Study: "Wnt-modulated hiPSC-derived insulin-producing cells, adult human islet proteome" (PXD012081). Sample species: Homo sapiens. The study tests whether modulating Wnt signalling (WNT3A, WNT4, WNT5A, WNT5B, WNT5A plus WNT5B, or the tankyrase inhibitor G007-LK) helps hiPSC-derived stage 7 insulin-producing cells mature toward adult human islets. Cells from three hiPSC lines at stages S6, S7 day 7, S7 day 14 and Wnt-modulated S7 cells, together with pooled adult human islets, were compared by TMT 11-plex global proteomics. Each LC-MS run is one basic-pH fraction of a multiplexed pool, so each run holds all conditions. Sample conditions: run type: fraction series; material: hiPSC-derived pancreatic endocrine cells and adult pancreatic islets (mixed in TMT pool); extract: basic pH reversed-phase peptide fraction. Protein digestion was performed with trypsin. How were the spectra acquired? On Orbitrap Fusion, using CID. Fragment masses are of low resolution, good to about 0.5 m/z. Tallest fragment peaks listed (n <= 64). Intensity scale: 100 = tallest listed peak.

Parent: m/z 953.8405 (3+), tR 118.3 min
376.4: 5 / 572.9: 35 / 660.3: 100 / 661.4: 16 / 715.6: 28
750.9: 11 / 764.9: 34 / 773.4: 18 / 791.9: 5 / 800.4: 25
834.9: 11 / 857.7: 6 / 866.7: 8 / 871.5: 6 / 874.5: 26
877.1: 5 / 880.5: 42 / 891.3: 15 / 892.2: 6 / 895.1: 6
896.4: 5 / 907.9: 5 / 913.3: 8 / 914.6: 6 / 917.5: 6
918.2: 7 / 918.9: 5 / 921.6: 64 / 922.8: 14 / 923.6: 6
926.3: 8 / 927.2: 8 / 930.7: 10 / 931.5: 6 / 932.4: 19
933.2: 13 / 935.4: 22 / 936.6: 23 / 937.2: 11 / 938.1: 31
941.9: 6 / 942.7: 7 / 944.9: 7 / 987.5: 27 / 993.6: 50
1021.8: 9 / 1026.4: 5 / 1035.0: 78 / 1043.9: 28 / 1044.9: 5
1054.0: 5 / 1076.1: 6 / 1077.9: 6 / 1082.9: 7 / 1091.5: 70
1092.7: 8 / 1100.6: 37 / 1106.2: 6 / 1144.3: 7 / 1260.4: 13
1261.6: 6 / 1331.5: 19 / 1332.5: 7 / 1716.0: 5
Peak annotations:
y5 660.3
y6 +L 773.4
y7 +T 874.5
y8 +L 987.5
y11 +AC[+57.0215]I 1331.5
b4 932.4
b6^2 +PD 572.9
b10^2 764.9
b11^2 +A 800.4
b12^2 +C[+57.0215] 880.5
b13^2 +I 937.2
b14^2 +L 993.6
b15^2 +T 1043.9
b12-H2O^2 871.5
b15-H2O^2 1035.0
b16-H2O^2 1091.5
b9^2 or y12^2 715.6
y9 or b16^2 1100.6
y5+i 661.4
y11+i 1332.5
Candidate: [+229.1629]-EK[+229.1629]ESPDGNNVAC[+57.0215]ILTLPPYQR - 0.99
Mods: a TMT 6/10/11-plex tag on the N-terminus, a TMT 6/10/11-plex tag on K2 and carbamidomethylation on C12 | Calculated monoisotopic mass: 2858.5002 Da | Matched intensity: 61% | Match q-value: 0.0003 | Protein: Histone acetyltransferase KAT8 (KAT8, Q9H7Z6) | Protein's organism: Homo sapiens | Measured neutral mass: 2858.500 Da | Stretches of unproven order: E1-S4, P5-D6, G7-V10, P17-R21